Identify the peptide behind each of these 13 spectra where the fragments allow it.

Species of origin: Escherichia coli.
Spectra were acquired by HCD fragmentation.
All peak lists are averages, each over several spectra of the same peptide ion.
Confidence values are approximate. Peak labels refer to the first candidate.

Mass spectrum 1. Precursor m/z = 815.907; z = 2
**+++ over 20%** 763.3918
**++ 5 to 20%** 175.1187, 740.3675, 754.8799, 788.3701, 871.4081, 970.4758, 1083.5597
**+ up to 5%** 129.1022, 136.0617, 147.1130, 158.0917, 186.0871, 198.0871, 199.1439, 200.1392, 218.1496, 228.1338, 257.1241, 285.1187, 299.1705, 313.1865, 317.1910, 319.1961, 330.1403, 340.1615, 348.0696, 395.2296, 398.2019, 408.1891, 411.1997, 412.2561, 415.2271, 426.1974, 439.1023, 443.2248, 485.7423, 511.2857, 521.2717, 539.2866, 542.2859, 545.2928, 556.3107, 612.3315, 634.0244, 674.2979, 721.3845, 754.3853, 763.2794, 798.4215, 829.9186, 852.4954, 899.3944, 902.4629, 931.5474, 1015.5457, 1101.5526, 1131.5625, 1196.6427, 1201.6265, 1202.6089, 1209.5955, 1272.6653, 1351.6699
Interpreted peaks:
- y1-H2O, 129.1022
- y1, 147.1130
- a2, 158.0917
- b2, 186.0871
- y2-H2O, 200.1392
- y2, 218.1496
- b3, 257.1241
- y3, 319.1961
- b4-H2O, 340.1615
- b5-H2O, 411.1997
- y5, 545.2928
- y10, 1202.6089
Best candidate: ANATAWLKDN(+0.98)PETAK
Conf.: 50%
Next best: AN(+0.98)ATAWLKDNPETAK (35%)
Same sequence; the site is what is uncertain.
Organism: Escherichia coli

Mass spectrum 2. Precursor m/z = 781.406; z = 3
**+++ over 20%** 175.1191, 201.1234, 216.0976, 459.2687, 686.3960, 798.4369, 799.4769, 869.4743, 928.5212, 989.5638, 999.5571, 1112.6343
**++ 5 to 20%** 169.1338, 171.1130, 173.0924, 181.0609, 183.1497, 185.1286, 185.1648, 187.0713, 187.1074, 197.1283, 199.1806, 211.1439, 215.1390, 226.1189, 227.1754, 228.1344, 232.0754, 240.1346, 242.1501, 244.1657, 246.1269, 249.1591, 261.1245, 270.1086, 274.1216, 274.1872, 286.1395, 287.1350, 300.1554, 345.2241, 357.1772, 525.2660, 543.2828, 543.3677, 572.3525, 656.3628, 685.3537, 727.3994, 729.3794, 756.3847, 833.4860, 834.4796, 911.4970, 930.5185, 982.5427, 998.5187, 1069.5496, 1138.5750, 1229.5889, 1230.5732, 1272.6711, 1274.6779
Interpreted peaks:
- y1, 175.1191
- b2, 187.0713
- y2, 274.1872
- y3, 345.2241
- y4, 459.2687
- b5-H2O, 525.2660
- b5, 543.2828
- y5, 572.3525
- b6, 656.3628
- b7, 727.3994
- b8, 798.4369
- b9, 869.4743
- y8-H2O, 911.4970
- y9-H2O, 982.5427
- b10, 998.5187
- b11, 1069.5496
- b12, 1229.5889
- b12 13C, 1230.5732
Best candidate: ADDKLIAAAEAC(+57.02)IAELN(+0.98)LNAVR
Conf.: 99%
Organism: Escherichia coli

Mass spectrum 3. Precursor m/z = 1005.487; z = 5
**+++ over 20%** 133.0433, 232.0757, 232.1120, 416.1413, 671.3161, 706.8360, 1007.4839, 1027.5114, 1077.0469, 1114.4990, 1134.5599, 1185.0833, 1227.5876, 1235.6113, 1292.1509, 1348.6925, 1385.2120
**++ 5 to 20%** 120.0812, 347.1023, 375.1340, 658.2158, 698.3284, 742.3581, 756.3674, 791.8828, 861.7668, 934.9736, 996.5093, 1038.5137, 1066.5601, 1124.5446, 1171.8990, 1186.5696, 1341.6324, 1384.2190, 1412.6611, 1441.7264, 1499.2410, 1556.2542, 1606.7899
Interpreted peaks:
- imm(C(cam)), 133.0433
- b2, 232.0757
- b3, 347.1023
- int. C(+57.02)VD, 375.1340
- int. DDNA, 416.1413
- b12^2, 671.3161
- b13-NH3^2, 698.3284
- b13^2, 706.8360
- b14^2, 756.3674
- b15^2, 791.8828
- y22^3, 861.7668
- y15^2, 934.9736
- y17^2, 1027.5114
- y18^2, 1077.0469
- b10, 1114.4990
- y19^2, 1134.5599
- y20^2, 1185.0833
- b11, 1227.5876
- y21^2, 1235.6113
- y22^2, 1292.1509
- b12, 1341.6324
- y23^2, 1348.6925
- y24^2, 1384.2190
- b13, 1412.6611
- y27^2, 1556.2542
Best candidate: AC(+57.02)DPLSHYGLINAVAAC(+57.02)VDDNAIITTDVGQHQMWTAQAYPLNRPR
Conf.: 90%
Organism: Escherichia coli

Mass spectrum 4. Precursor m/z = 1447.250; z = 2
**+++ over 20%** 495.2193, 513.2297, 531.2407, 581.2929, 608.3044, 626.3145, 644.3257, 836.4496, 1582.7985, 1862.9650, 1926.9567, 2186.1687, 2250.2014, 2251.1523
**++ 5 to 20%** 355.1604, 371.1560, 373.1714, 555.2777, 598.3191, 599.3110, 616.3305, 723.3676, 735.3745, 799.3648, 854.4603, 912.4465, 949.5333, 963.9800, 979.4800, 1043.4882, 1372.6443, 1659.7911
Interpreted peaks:
- b4-H2O, 355.1604
- b4, 373.1714
- b6-H2O, 513.2297
- b6, 531.2407
- a7, 616.3305
- b7-H2O, 626.3145
- b7, 644.3257
- b8-H2O, 723.3676
- y7-CH4SO, 735.3745
- y7, 799.3648
- b9-H2O, 836.4496
- b9, 854.4603
- y8, 912.4465
- b10-H2O, 949.5333
- y18^2, 963.9800
- y9-CH4SO, 979.4800
- y9, 1043.4882
- y12, 1372.6443
- y15, 1659.7911
- y18-CH4SO, 1862.9650
- y18, 1926.9567
- y21-CH4SO, 2186.1687
Best candidate: AATEGTIPLIPGISTVSELMLGM(+15.99)DYGLK
Conf.: 90%
Organism: Escherichia coli

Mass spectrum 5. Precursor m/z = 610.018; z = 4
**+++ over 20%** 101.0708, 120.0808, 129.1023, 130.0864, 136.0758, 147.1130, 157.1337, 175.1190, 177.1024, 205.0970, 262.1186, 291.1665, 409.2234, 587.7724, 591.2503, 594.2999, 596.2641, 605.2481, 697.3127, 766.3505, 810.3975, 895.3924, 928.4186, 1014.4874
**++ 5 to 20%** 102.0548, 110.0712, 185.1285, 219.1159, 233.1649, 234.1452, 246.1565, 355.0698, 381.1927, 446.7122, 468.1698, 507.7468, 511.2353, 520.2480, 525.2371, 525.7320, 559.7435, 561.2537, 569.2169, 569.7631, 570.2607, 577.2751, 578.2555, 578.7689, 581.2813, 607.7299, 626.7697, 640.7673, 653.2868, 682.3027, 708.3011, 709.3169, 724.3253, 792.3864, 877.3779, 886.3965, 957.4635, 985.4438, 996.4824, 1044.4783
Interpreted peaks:
- imm(Q), 101.0708
- imm(E), 102.0548
- imm(Y), 136.0758
- a2, 157.1337
- y1, 175.1190
- b2, 185.1285
- y2, 246.1565
- y3, 409.2234
- y4-NH3, 520.2480
- y10-H2O^2, 570.2607
- y5-NH3, 577.2751
- y5, 594.2999
- y7, 766.3505
- y8-H2O, 877.3779
- y8, 895.3924
Best candidate: ALQGEQGVVEC(+57.02)AYVEGDGQYAR, carrying a potassium ion in place of a proton (+37.956 Da) at an undetermined site
Conf.: 90%
Organism: Escherichia coli

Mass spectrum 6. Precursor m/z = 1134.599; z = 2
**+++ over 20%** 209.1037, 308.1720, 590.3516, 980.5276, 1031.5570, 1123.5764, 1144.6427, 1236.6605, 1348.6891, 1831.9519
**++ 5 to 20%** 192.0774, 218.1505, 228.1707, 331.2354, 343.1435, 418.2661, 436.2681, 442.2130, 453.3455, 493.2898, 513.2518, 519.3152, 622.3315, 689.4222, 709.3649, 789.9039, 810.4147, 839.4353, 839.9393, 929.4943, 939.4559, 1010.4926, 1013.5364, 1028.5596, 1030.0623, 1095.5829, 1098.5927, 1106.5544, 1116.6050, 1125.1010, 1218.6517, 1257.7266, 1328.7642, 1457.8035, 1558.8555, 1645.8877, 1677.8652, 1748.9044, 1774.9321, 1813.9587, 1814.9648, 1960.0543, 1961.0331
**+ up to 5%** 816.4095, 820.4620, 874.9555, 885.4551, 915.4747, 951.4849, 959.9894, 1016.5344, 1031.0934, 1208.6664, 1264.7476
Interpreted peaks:
- b2, 209.1037
- y2, 218.1505
- int. VK, 228.1707
- b3, 308.1720
- y3, 331.2354
- y4, 418.2661
- b4, 436.2681
- b5, 493.2898
- y5, 519.3152
- y6, 590.3516
- b6, 622.3315
- y7, 689.4222
- b7, 709.3649
- b8, 810.4147
- y8, 820.4620
- b9, 939.4559
- b10, 1010.4926
- a11, 1095.5829
- b11-NH3, 1106.5544
- b11, 1123.5764
- a12, 1208.6664
- b12-H2O, 1218.6517
- b12, 1236.6605
- y19, 1961.0331
Best candidate: AHVKGESTEALLPN(+0.98)MVATSLAK
Conf.: 99%
Organism: Escherichia coli

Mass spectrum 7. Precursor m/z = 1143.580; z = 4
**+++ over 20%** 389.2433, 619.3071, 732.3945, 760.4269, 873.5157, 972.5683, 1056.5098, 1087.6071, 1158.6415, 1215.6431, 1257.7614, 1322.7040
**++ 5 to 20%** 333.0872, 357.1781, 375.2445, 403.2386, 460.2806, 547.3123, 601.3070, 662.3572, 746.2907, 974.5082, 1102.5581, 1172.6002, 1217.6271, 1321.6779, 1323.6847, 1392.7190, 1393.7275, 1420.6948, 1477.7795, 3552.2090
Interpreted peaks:
- int. EIN, 357.1781
- a4, 375.2445
- y3, 389.2433
- b4, 403.2386
- y4, 460.2806
- y5, 547.3123
- b6-H2O, 601.3070
- b6, 619.3071
- b7, 732.3945
- y7, 760.4269
- y8, 873.5157
- y9, 972.5683
- b9, 974.5082
- y10, 1087.6071
- b10, 1102.5581
- y11, 1158.6415
- b11, 1215.6431
- y12, 1321.6779
- y13, 1392.7190
- y13 13C, 1393.7275
Best candidate: ALAFSEINQQLYQLLN(+0.98)GLDVVYHAQGEYAYADVIVNSALEK
Conf.: 90%
Organism: Escherichia coli

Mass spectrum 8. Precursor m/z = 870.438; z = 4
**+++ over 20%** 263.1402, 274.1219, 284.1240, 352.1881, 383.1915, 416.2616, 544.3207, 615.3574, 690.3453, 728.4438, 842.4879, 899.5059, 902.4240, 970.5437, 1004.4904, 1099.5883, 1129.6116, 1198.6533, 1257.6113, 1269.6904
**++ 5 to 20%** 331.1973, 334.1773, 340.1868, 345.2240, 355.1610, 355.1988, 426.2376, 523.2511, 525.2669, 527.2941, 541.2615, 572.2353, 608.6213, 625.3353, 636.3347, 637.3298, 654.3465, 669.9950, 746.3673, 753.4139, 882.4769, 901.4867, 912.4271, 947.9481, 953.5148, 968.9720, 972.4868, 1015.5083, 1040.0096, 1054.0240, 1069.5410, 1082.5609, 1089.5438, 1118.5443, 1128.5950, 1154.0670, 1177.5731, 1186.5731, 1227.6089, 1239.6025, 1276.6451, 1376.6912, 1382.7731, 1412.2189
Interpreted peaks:
- b3, 274.1219
- int. PAD, 284.1240
- y3, 345.2240
- int. APAD, 355.1610
- int. PADV, 383.1915
- y4, 416.2616
- y5-NH3, 527.2941
- int. PADVAS, 541.2615
- y5, 544.3207
- y6, 615.3574
- y7, 728.4438
- y8, 842.4879
- y9-NH3, 882.4769
- y9, 899.5059
- y10-NH3, 953.5148
- y10, 970.5437
- y11-NH3, 1082.5609
- y11, 1099.5883
- y22^2, 1177.5731
- y12, 1198.6533
- y13, 1269.6904
- y24^2, 1276.6451
- y26^2, 1376.6912
- y14, 1382.7731
- y27^2, 1412.2189
Best candidate: AMAPADVASIVVDEDKHTMDIAVEAGNLAQAIGR
Conf.: 99%
Organism: Escherichia coli

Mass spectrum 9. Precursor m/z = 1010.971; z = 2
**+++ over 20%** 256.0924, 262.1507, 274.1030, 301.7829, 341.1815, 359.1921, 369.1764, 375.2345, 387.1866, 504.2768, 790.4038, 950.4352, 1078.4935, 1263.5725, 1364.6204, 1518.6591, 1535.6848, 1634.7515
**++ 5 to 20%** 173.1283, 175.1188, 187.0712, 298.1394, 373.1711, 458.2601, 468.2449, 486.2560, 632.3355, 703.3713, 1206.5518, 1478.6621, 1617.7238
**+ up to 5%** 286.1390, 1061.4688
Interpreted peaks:
- y1, 175.1188
- b2, 187.0712
- b3-H2O, 256.0924
- y2, 262.1507
- b3, 274.1030
- a4, 359.1921
- b4-H2O, 369.1764
- y3, 375.2345
- b4, 387.1866
- a5, 458.2601
- b5-H2O, 468.2449
- b5, 486.2560
- y4, 504.2768
- y5, 632.3355
- y6, 703.3713
- y7, 790.4038
- y8, 950.4352
- y9-NH3, 1061.4688
- y9, 1078.4935
- y10, 1206.5518
- y11, 1263.5725
- y12, 1364.6204
- y13, 1478.6621
- y14-NH3, 1518.6591
- y14, 1535.6848
- y15-NH3, 1617.7238
- y15, 1634.7515
Best candidate: ADSIVGNTGQQC(+57.02)SAQEISR
Conf.: 99%
Organism: Escherichia coli

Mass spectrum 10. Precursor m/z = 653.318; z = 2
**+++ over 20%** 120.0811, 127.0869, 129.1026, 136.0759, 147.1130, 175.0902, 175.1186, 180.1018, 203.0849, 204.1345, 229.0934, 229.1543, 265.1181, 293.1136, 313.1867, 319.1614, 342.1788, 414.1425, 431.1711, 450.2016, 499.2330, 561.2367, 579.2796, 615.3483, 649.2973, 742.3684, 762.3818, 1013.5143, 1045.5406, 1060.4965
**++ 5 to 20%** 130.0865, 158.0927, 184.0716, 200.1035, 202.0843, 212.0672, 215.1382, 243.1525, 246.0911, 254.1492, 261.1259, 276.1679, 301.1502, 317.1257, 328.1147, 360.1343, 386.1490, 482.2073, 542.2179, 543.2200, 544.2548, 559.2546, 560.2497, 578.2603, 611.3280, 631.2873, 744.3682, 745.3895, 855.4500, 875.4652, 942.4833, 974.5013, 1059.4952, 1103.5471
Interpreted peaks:
- y1-H2O, 129.1026
- y1-NH3, 130.0865
- y1, 147.1130
- a2, 175.0902
- b2, 203.0849
- y2, 204.1345
- y3-H2O, 301.1502
- int. LAQ, 313.1867
- b3, 317.1257
- y3, 319.1614
- int. NNI, 342.1788
- int. MNN, 360.1343
- b4-NH3, 414.1425
- b4, 431.1711
- y4, 450.2016
- b5, 544.2548
- y5-NH3, 561.2367
- y5, 578.2603
- y6, 649.2973
- y7, 762.3818
- y8, 875.4652
- y10, 1103.5471
Best candidate: AMNNILAQMN(+0.98)GK
Conf.: 99%
Organism: Escherichia coli

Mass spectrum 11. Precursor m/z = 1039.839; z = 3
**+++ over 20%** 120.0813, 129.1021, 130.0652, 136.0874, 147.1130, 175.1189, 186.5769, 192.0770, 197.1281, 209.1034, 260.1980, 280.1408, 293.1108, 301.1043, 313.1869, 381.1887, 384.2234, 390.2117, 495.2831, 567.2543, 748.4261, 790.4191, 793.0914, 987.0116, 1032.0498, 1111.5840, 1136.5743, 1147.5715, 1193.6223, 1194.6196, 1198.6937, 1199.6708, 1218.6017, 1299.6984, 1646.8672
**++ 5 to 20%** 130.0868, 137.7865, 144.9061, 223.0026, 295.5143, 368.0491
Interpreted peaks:
- imm(F), 120.0813
- y1, 175.1189
- b2, 209.1034
- b3, 280.1408
- b4, 381.1887
- b6, 567.2543
- y8, 790.4191
- y22^2, 1111.5840
- y11, 1147.5715
- y12, 1218.6017
Best candidate: AHATGEVDDSKFN(+0.98)VLGGSIAYGHPFAATGAR
Conf.: 90%
Organism: Escherichia coli

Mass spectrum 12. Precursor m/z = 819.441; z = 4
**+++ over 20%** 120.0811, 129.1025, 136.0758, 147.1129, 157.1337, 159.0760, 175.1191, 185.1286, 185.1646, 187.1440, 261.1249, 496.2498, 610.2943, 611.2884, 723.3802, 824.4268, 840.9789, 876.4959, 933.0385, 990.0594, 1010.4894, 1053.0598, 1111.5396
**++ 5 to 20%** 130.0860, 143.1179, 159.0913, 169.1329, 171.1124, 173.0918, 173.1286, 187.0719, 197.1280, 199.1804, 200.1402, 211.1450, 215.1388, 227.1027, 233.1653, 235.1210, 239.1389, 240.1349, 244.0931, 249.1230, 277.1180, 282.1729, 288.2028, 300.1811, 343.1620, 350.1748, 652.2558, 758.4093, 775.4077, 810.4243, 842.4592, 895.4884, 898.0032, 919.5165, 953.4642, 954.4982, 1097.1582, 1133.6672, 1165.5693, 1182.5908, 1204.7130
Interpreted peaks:
- imm(F), 120.0811
- a2, 157.1337
- int. TG, 159.0760
- int. AT, 173.0918
- y1, 175.1191
- b2, 185.1286
- int. GE, 187.0719
- int. TI-CO, 187.1440
- int. TI-H2O, 197.1280
- int. TI, 215.1388
- int. PH, 235.1210
- int. AAP, 240.1349
- y4, 496.2498
- y5, 610.2943
- y5 13C, 611.2884
- y6, 723.3802
- y7, 824.4268
- b16^2, 840.9789
- b17^2, 876.4959
- b18^2, 933.0385
- y8, 953.4642
- y9, 1010.4894
- y10, 1111.5396
- b11, 1133.6672
- b12, 1204.7130
Best candidate: ALSSLNIIHIAAPHLEALN(+0.98)IATGETINFSSR
Conf.: 99%
Organism: Escherichia coli

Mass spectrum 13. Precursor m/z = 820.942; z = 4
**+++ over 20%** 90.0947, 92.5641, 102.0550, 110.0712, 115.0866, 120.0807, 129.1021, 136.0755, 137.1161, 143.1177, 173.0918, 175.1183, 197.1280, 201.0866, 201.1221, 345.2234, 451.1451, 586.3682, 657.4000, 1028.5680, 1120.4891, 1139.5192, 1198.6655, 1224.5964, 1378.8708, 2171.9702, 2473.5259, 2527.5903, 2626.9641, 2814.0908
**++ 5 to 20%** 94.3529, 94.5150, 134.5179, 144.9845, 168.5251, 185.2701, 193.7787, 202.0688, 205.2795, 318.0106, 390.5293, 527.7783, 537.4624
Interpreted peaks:
- imm(E), 102.0550
- a2, 173.0918
- y1, 175.1183
- b2, 201.0866
- y3, 345.2234
- y5, 586.3682
- y6, 657.4000
- y9, 1028.5680
- y11, 1198.6655
Best candidate: AELDGKPVIVCSTGIGGPSTSIAVEELAQLGIR
Conf.: 60%